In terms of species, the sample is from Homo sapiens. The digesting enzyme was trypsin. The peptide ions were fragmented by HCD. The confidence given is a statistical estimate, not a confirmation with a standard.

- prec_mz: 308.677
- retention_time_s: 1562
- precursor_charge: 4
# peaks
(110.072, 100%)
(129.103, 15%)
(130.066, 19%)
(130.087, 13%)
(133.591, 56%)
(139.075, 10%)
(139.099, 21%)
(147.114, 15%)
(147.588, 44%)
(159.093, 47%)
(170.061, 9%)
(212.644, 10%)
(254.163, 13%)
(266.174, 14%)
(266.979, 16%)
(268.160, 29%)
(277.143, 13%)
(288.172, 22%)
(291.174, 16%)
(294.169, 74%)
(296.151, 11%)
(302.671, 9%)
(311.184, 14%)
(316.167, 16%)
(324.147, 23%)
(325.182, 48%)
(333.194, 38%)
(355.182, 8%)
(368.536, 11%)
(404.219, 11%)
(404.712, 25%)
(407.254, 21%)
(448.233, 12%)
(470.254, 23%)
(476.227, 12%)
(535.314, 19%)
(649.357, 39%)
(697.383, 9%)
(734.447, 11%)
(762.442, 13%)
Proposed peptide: RHLQNLHWK
Confidence in the match: 99%
Other contenders: none
Mods: none
Calculated mass: 1230.6734 Da
Intensity explained: 72%
Backbone bonds with an ion: 7 of 8
Observed mass: 1230.679 Da
Order not fixed by the main ion series: R1-H2
What each peak is: 147.114 = y1; 333.194 = y2; 470.254 = y3; 697.383 = y5; 294.169 = b2; 147.588 = b2²⁺; 407.254 = b3; 535.314 = b4; 268.160 = b4²⁺; 649.357 = b5; 325.182 = b5²⁺; 762.442 = b6; 129.103 = y1-H2O; 130.087 = y1-NH3; 316.167 = y2-NH3; 404.712 = y6-NH3²⁺; 277.143 = b2-NH3; 139.075 = b2-NH3²⁺; 266.174 = a2; 734.447 = a6; 296.151 = HW-CO internal; 324.147 = HW internal; 110.072 = imm. H; 159.093 = imm. W